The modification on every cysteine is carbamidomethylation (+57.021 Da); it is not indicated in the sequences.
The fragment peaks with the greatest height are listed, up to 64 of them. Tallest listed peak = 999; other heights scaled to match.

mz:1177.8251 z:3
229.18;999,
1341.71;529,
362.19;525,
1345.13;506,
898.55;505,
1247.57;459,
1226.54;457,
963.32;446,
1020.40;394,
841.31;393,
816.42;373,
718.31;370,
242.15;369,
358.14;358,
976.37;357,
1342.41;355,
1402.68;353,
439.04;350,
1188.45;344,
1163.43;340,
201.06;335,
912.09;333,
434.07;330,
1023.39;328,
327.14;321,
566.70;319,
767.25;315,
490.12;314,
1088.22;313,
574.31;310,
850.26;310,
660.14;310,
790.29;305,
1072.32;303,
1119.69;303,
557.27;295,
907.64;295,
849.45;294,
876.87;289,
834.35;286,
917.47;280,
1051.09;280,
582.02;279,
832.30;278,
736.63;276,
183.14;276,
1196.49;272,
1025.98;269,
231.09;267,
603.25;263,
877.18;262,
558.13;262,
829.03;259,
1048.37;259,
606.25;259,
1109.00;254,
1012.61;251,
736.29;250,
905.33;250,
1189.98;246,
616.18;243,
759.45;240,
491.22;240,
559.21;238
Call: VEEPDDFENNEFDEAAFSQAFHLDEDENTK
P(correct): 99%
Elemental formula: C152H211N37O61; Theoretical neutral mass: 3530.4546 Da; Matched intensity: 29%; Backbone bonds with an ion: 12 of 29; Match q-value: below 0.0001; Observed mass: 3530.453 Da; Residues the ladder does not order: V1-E2, P4-F7, E8-D13, A16-A20, F21-H22, D24-E25, N28-K30
Assigned peaks: y3+ = 362.19; y4+ = 491.22; y5+ = 606.25; y7+ = 850.26; y8+ = 963.32; y10+ = 1247.57; y15++ = 876.87; y16++ = 912.09; y17++ = 976.37; b2+ = 229.18; b3+ = 358.14; b7+ = 832.30; b23++ = 1341.71; y2-NH3+ = 231.09; b16-H2O++ = 917.47; a2+ = 201.06

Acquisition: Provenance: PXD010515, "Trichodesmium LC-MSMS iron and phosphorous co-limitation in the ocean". Sample species: Trichodesmium erythraeum IMS101. Recorded for this sample: strain: IMS101. The peptides come from proteins digested with trypsin. Data were collected on Orbitrap Fusion. Expect fragment mass errors of up to 0.5 m/z.